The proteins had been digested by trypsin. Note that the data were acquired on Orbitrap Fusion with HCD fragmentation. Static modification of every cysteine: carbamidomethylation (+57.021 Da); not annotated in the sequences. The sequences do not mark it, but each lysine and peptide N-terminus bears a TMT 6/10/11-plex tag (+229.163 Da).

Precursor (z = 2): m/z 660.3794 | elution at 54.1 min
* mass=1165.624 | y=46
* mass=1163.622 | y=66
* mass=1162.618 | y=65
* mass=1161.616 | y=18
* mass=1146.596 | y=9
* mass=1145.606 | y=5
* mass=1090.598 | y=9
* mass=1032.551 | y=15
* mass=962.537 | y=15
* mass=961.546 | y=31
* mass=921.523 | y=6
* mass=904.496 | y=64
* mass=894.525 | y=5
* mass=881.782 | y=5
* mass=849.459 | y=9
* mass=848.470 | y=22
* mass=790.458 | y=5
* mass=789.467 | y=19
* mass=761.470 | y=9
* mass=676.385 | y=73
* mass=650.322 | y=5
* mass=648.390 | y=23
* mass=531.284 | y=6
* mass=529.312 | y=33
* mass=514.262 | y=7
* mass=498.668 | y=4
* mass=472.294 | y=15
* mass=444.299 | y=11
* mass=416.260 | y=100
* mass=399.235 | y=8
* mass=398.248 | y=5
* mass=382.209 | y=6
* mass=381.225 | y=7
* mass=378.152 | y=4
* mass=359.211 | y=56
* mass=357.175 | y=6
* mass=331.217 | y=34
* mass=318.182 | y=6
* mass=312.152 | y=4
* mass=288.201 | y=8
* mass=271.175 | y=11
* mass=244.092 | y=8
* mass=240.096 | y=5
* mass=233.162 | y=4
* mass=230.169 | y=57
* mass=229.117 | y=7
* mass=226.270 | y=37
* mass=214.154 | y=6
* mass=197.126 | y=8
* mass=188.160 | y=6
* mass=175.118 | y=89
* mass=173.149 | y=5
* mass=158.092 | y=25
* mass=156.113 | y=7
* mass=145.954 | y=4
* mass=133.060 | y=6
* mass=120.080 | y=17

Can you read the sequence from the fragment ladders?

The precursor ion at m/z 660.3794 carries charge 2+, so its neutral mass is 1318.744 Da.

In the y series, reading runs from the C-terminus and begins at water plus a proton (19.018):
y1 175.118: +156.100 = R
y2 288.201: +113.083 = L/I
y3 416.260: +128.059 = Q
y4 531.284: +115.024 = D
y(n) 961.546: +430.262 = a gap, left open
Gap between the last y ion and the whole peptide (MH+): 358.21 = E with the terminal +229.16

Take a proton (1.007) as the start and read the b series from the N-terminus:
b1 359.211: +358.204 = E with the terminal +229.16
b2 472.294: +113.083 = L/I
b3 529.312: +57.018 = G
b4 676.385: +147.073 = F
b5 789.467: +113.082 = L/I
b6 904.496: +115.029 = D
b7 1032.551: +128.055 = Q
From the last b ion to the whole peptide (MH+, less water): 269.19 = a gap that fits L/I + R (order open)

ELGFLDQLR, calculated mass 1318.745 Da, is the peptide that was matched. These steps cannot tell L from I.

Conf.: near certain, 99%
Marked peaks: 175.118 = y1 +R; 288.201 = y2 +L; 416.260 = y3 +Q; 531.284 = y4 +D; 961.546 = y8; 359.211 = b1 +E; 472.294 = b2 +L; 529.312 = b3 +G; 676.385 = b4 +F; 789.467 = b5 +L; 904.496 = b6 +D; 1032.551 = b7 +Q; 158.092 = y1-17; 271.175 = y2-17; 398.248 = y3-18; 399.235 = y3-17; 514.262 = y4-17; 331.217 = a1; 444.299 = a2; 648.390 = a4; 761.470 = a5; 229.117 = int. LD; 244.092 = int. DQ; 318.182 = int. LGF; 357.175 = int. LDQ; 120.080 = imm. F; 230.169 = tag ion